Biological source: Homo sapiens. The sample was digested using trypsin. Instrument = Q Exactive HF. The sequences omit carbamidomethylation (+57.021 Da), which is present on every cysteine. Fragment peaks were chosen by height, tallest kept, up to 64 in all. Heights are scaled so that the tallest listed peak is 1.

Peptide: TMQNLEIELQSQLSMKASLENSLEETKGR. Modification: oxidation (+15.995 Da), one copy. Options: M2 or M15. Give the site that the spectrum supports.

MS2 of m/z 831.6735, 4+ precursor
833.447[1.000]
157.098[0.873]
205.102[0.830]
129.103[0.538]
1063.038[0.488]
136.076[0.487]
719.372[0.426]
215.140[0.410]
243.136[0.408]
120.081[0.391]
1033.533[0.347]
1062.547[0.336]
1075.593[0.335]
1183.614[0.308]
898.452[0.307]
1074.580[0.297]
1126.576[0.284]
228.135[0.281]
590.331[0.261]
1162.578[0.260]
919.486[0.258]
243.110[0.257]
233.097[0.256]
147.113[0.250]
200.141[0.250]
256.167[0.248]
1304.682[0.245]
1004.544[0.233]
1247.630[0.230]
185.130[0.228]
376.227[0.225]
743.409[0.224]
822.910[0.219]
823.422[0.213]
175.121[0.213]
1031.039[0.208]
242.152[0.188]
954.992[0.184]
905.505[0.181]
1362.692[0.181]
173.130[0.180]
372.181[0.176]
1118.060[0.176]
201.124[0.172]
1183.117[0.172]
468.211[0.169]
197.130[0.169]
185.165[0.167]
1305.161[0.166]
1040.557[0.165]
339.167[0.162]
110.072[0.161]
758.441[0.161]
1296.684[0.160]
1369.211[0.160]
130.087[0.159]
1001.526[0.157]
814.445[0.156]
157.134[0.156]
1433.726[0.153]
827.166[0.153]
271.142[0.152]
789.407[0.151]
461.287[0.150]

The signal assigned to y16++ at 898.452, y19++ at 1062.547 and y20++ at 1126.576 is compatible with M15 and not with M2. Localized to M15: TMQNLEIELQSQLSM(+15.99)KASLENSLEETKGR.

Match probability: 99%
Assignments: [(205.102, "a2"), (719.372, "y6"), (1033.533, "y9"), (1062.547, "y19++"), (1183.614, "y21++ M+1"), (898.452, "y16++"), (1126.576, "y20++"), (590.331, "y5"), (1162.578, "y10"), (919.486, "y8"), (233.097, "b2"), (1247.630, "y22++"), (175.121, "y1"), (954.992, "y17++"), (1362.692, "y12"), (372.181, "EIE internal"), (1118.060, "y20-NH3++"), (1183.117, "y21++"), (814.445, "y7-H2O"), (1433.726, "y13"), (827.166, "precursor-H2O++++"), (461.287, "y4")]